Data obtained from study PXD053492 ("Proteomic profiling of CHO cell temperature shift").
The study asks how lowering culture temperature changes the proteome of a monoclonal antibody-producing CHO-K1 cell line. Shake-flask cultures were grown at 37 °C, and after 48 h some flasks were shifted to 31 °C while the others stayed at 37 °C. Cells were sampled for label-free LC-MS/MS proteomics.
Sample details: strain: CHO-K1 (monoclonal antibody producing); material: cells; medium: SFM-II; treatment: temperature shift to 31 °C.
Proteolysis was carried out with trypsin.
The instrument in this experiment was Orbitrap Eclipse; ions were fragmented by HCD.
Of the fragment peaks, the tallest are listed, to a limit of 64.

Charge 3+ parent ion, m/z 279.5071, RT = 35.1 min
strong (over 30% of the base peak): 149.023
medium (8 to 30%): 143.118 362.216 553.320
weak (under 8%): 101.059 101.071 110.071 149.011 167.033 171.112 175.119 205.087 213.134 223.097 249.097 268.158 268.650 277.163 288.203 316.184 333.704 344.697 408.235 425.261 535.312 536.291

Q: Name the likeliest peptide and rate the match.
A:
1) LGLQHLR - 99%

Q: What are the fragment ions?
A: {"101.071": "imm. Q", "110.071": "imm. H", "143.118": "a2+", "171.112": "b2+", "175.119": "y1+", "213.134": "y3++", "268.650": "y4-NH3++", "277.163": "y4++", "288.203": "y2+", "333.704": "y5++", "362.216": "y6++", "408.235": "y3-NH3+", "425.261": "y3+", "535.312": "y4-H2O+", "536.291": "y4-NH3+", "553.320": "y4+"}